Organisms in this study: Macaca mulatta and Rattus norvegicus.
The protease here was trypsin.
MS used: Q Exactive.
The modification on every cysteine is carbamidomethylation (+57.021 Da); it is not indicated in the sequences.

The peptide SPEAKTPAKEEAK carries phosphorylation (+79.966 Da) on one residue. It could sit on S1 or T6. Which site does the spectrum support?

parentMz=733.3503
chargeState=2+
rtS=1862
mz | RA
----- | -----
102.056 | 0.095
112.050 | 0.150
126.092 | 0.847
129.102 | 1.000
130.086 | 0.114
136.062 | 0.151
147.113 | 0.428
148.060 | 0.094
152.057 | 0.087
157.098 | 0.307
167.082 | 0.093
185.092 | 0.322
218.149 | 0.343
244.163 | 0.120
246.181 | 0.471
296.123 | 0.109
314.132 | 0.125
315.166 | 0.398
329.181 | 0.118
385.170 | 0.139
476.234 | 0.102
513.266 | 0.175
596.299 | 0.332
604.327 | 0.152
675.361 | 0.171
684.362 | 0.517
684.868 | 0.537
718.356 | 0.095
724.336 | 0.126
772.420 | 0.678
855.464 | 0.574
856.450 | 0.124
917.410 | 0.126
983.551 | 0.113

The site is T6, and the peptide is written SPEAKT[Phospho]PAKEEAK. b2 at 185.092, b4 at 385.170 and b5 at 513.266 will fit T6 but will not fit S1.

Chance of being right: 99%
Peaks accounted for: y1 = 147.113, y2 = 218.149, y4 = 476.234, y5 = 604.327, y6 = 675.361, y7 = 772.420, b2 = 185.092, b3 = 314.132, b4 = 385.170, b5 = 513.266, y1-H2O = 129.102, y1-NH3 = 130.086, y3-H2O = 329.181, y8-H3PO4 = 855.464, y9-H3PO4 = 983.551, b2-H2O = 167.082, b3-H2O = 296.123, b6-H3PO4 = 596.299, a2 = 157.098, precursor-H3PO4++ = 684.362, precursor-H2O++ = 724.336, immonium E = 102.056, precursor-H3PO4++ M+1 = 684.868